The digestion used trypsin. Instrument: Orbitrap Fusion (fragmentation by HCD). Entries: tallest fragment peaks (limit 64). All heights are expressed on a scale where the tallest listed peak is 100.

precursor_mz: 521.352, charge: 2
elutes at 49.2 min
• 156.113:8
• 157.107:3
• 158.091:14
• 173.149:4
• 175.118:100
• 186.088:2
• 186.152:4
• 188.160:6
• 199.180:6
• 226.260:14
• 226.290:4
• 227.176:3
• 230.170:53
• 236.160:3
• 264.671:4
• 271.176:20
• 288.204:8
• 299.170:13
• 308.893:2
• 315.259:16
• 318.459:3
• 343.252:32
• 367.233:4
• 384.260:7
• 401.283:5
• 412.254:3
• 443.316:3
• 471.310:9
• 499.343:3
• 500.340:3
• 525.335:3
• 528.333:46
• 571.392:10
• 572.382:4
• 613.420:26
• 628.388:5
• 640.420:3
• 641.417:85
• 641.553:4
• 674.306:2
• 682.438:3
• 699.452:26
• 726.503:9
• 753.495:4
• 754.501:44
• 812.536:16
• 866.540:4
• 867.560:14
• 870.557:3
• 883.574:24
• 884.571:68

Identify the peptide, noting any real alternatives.
  (+229.16)-LQGLILR, probability 98%

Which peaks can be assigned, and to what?
175.118 [y1], 641.417 [b4], 230.170 [whole tag], 528.333 [b3], 754.501 [b5], 343.252 [b1], 613.420 [a4], 699.452 [y6], 271.176 [y2-NH3], 315.259 [a1], 158.091 [y1-NH3], 299.170 [internal QGL], 571.392 [y5], 471.310 [b2], 726.503 [a5], 288.204 [y2], 384.260 [y3-NH3], 199.180 [internal LI-CO], 401.283 [y3], 227.176 [internal LI], 500.340 [a3], 443.316 [a2], 412.254 [internal QGLI], 157.107 [y1-H2O], 186.088 [internal QG]

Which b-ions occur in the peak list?
b1, b2, b3, b4 and b5.

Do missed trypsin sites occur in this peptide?
No missed sites.